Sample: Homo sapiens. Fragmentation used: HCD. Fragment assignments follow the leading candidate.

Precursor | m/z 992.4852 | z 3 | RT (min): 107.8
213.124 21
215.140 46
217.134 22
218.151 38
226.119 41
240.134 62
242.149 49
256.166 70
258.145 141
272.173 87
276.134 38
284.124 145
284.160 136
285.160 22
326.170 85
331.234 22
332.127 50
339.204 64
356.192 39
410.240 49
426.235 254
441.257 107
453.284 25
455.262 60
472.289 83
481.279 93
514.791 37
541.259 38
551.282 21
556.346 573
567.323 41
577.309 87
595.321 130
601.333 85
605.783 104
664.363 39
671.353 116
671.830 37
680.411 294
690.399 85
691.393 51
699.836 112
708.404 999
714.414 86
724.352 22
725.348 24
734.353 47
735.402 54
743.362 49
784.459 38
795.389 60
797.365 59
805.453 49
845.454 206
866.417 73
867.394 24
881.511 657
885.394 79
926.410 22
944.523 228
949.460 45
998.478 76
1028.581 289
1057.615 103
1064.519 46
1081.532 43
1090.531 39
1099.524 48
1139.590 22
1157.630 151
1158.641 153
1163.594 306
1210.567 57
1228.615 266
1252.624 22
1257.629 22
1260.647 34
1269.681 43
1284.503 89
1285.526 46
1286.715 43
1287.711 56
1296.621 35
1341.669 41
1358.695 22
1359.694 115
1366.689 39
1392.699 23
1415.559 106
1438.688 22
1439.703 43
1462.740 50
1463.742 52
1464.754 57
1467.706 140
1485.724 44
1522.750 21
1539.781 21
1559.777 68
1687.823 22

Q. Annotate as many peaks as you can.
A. 218.151 is y2 +AK, 331.234 is y3 +L, 556.346 is y5 +PQ, 784.459 is y7 +LD, 881.511 is y8 +P, 441.257 is y8^2+, 1028.581 is y9 +F, 514.791 is y9^2+, 1157.630 is y10 +E, 1359.694 is y12 +MA, 256.166 is b3 +LAA, 885.394 is b9, 998.478 is b10 +L, 1099.524 is b11 +T, 1341.669 is b13 +EL, 1485.724 is b15 +GS, 671.353 is y12-18^2+, 671.830 is y12-17^2+, 1559.777 is y14-18, 867.394 is b9-18, 1081.532 is b11-18, 1210.567 is b12-18, 1467.706 is b15-18, 240.134 is int LGS-18, 258.145 is int LGS, 326.170 is int PLD, 332.127 is int MAE, 339.204 is int PQL, 410.240 is int PQLA, 551.282 is int PLDPQ, 664.363 is int PLDPQL, 1158.641 is y10 isotope

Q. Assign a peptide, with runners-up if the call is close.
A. LAALNDDGDLTELGSMMAEFPLDPQLAK, probability 0.99

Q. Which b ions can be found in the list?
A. b3, b9, b10, b11, b13 and b15.

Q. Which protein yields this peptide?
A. ATP-dependent RNA helicase DHX15 (DHX15, O43143), residues 546 to 573.

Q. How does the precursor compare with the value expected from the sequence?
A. The calculated m/z comes out at 992.4841, for an error of +1.1 ppm.